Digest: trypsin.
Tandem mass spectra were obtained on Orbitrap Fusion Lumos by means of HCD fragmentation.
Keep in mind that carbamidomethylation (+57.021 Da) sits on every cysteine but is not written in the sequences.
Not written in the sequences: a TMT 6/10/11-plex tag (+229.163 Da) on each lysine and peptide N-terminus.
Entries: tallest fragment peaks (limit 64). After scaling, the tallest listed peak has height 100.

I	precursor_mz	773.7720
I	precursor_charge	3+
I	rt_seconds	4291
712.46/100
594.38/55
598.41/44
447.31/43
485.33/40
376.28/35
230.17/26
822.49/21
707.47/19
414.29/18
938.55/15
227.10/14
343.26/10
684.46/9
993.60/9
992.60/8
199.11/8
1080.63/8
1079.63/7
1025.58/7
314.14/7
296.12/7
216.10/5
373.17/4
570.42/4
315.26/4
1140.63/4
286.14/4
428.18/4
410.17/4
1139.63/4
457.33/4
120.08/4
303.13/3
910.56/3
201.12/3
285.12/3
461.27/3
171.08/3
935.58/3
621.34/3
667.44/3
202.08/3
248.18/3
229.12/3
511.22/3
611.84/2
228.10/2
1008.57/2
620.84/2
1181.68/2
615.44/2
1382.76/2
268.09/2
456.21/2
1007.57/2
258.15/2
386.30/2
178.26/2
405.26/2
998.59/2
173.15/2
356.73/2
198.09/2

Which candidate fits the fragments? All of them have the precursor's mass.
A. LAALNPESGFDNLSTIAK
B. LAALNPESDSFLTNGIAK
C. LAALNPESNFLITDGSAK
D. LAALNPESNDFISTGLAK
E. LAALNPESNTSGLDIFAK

E. Totals of matched b and y ions: 9 for A, 10 for B, 10 for C, 10 for D and 16 for E.

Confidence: almost certain, 99%
Explained peaks:
376.28 y(1)
447.31 y(2)
594.38 y(3)
707.47 y(4)
822.49 y(5)
935.58 y(6)
992.60 y(7)
1079.63 y(8)
343.26 b(1)
414.29 b(2)
485.33 b(3)
598.41 b(4)
712.46 b(5)
938.55 b(7)
1025.58 b(8)
1139.63 b(9)
1007.57 b(8)-H2O
315.26 a(1)
386.30 a(2)
457.33 a(3)
570.42 a(4)
684.46 a(5)
910.56 a(7)
198.09 internal NT-H2O
199.11 internal PE-CO
201.12 internal LD-CO
202.08 internal SN
216.10 internal NT
227.10 internal PE
229.12 internal LD
258.15 internal SGL
285.12 internal SNT-H2O
286.14 internal GLD
296.12 internal PES-H2O
303.13 internal SNT
314.14 internal PES
373.17 internal SGLD
428.18 internal NPES
120.08 Imm-F
230.17 cleaved tag
993.60 y(7) isotope
1008.57 b(8)-H2O isotope
1080.63 y(8) isotope
1140.63 b(9) isotope